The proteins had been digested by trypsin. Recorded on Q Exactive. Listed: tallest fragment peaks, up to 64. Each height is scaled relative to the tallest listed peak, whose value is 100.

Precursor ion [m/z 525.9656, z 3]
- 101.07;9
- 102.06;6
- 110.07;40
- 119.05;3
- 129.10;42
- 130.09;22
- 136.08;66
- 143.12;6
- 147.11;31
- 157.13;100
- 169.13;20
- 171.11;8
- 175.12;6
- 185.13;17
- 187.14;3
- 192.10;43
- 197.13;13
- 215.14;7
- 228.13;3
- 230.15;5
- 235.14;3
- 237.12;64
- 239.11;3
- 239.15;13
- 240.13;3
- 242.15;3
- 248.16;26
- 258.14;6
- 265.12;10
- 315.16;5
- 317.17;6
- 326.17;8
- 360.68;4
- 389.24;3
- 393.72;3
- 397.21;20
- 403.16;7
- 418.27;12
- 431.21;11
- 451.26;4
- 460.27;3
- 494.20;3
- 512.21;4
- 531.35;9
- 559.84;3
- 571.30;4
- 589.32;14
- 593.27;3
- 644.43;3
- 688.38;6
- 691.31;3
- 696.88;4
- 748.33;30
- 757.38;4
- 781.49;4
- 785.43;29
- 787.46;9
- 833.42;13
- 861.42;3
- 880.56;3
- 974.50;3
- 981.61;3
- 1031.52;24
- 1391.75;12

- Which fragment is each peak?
  Imm-E at 102.06; Imm-H at 110.07; y1-18 at 129.10; y1-17 at 130.09; y1 at 147.11; a2 at 157.13; b2 at 185.13; y2-18 at 230.15; int IGS-18 at 240.13; b3 at 242.15; y2 at 248.16; int IGS at 258.14; y4 at 418.27; int TVHL at 451.26; y5 at 531.35; y10^2 at 559.84; y6 at 644.43; y7 at 781.49; y8 at 880.56; y9 at 981.61; y13 at 1391.75

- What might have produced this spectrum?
  AIGSEHTVHLIGITK
Reliability: confident
Runners-up: none close